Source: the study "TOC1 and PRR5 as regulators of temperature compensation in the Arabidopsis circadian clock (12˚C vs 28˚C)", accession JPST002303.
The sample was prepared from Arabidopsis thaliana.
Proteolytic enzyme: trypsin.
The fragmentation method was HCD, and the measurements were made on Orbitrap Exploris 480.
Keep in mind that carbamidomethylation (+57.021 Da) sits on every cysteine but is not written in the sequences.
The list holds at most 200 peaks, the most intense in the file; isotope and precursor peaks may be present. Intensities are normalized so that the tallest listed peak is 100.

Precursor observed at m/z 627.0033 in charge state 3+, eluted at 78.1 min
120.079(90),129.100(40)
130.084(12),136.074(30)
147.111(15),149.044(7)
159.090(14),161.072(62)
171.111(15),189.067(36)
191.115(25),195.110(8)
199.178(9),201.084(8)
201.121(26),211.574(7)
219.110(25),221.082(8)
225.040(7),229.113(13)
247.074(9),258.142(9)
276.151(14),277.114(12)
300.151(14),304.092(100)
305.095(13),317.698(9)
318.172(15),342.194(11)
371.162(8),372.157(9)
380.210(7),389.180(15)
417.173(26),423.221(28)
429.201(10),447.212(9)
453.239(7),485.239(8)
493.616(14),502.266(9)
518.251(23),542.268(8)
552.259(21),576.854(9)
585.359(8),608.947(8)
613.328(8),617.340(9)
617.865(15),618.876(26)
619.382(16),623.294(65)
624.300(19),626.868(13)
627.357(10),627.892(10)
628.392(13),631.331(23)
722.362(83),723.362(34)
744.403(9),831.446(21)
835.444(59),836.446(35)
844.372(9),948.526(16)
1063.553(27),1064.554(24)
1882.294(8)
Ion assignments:
* 120.079 = immonium F
* 129.100 = y1-H2O
* 130.084 = y1-NH3
* 147.111 = y1
* 191.115 = a2
* 219.110 = b2
* 318.172 = y3
* 429.201 = y4-H2O
* 447.212 = y4
* 518.251 = y5
* 613.328 = y6-H2O
* 631.331 = y6
* 831.446 = y8
Peptide matches:
1) FAEPTKNFLSLLAENGK, 90%
Mods: none | Chemical formula: C86H135N21O26 | Error: -0.3 ppm | Bond coverage: 7 of 16 | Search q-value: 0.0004 | Neutral mass: 1877.988 Da
Apparently also in the isolation window: GMDLLVAEFEK [z=2] - b2 189.067, y2 276.151, b3 304.092, b4 417.173, y3 423.221, y4 552.259, y5 623.294, y6 722.362, y7 835.444, y8 948.526, y9 1063.553